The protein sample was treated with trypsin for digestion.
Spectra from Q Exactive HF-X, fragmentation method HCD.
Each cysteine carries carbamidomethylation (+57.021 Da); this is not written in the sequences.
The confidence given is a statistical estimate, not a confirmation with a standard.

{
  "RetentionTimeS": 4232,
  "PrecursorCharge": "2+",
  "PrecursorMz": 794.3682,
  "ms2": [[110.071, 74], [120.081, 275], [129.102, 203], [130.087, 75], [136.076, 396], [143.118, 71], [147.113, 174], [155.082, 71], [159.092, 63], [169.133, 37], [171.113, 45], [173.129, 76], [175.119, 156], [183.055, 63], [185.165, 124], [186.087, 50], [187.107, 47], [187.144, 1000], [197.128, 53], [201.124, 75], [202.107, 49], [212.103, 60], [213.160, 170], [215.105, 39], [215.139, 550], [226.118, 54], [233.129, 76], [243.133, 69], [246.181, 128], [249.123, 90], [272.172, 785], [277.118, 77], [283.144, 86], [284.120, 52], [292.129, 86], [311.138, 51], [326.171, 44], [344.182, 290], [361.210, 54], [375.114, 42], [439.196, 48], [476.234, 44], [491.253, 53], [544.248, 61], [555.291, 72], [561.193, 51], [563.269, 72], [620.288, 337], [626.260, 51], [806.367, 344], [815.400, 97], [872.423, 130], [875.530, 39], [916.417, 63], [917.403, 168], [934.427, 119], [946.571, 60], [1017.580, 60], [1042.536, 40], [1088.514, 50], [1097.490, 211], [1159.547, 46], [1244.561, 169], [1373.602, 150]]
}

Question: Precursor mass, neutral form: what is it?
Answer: The neutral mass is 1586.722 Da, from (m/z − 1.00728) × 2.

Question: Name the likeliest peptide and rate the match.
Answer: TLEFYQWGSDDVK (0.99)

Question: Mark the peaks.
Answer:
147.113,y1
246.181,y2
361.210,y3
476.234,y4
563.269,y5
620.288,y6
806.367,y7
934.427,y8
1097.490,y9
1244.561,y10
1373.602,y11
215.139,b2
344.182,b3
491.253,b4
129.102,y1-18
130.087,y1-17
916.417,y8-18
917.403,y8-17
197.128,b2-18
326.171,b3-18
187.144,a2
187.107,DV-28 internal
215.105,DV internal
243.133,LE internal
249.123,EF-28 internal
277.118,EF internal
283.144,FY-28 internal
292.129,YQ internal
311.138,FY internal
375.114,GSDD internal
439.196,FYQ internal
120.081,imm. F
136.076,imm. Y
159.092,imm. W

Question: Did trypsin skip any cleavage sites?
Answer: The peptide contains none.

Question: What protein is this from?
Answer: Heme oxygenase 1 (HY1, D7FK52), residues 284 to 296.